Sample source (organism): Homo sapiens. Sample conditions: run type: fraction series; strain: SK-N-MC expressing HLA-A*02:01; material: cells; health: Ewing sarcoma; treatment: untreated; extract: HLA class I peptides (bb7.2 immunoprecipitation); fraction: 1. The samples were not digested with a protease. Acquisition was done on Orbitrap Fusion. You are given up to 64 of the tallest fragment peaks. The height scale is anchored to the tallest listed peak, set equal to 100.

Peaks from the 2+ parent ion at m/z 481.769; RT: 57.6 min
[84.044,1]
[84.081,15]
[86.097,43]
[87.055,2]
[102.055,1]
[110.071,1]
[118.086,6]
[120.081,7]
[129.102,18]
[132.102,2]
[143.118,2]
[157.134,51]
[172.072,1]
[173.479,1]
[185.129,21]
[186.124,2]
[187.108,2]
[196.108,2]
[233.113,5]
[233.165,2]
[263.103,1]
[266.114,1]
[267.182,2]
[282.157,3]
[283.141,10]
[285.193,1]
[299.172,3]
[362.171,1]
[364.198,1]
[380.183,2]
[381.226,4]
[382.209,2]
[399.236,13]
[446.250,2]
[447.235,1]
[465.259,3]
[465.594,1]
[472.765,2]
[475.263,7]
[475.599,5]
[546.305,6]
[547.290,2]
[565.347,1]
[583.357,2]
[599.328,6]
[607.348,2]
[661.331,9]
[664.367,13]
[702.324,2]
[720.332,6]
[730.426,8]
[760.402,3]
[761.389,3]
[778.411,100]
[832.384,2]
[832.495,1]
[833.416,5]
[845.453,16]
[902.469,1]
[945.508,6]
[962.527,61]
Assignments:
ion	m/z
immonium K-NH3	84.081
immonium L/I	86.097
immonium N	87.055
y1	118.086
immonium F	120.081
a2	157.134
int NG	172.072
b2	185.129
int GK	186.124
y2	233.113
int FD	263.103
int GKV	285.193
b3	299.172
y3-H2O	362.171
y3	380.183
int NGKV	399.236
y8^2	446.250
parent-H2O^2	472.765
b6-H2O	565.347
b6	583.357
y5	607.348
y6	664.367
b7	730.426
y7-H2O	760.402
y7-NH3	761.389
y7	778.411
b8	845.453
parent	962.527
Peptide call: AINGKVFDV
Probability correct: 99%
Chemical formula: C44H71N11O13
Monoisotopic mass: 961.5233 Da
Bonds covered: 7 of 8
Protein: Membrane-associated progesterone receptor component 1 (PGRMC1, O00264)
Residues: 92-100
Protein's organism: Homo sapiens
Observed mass: 961.523 Da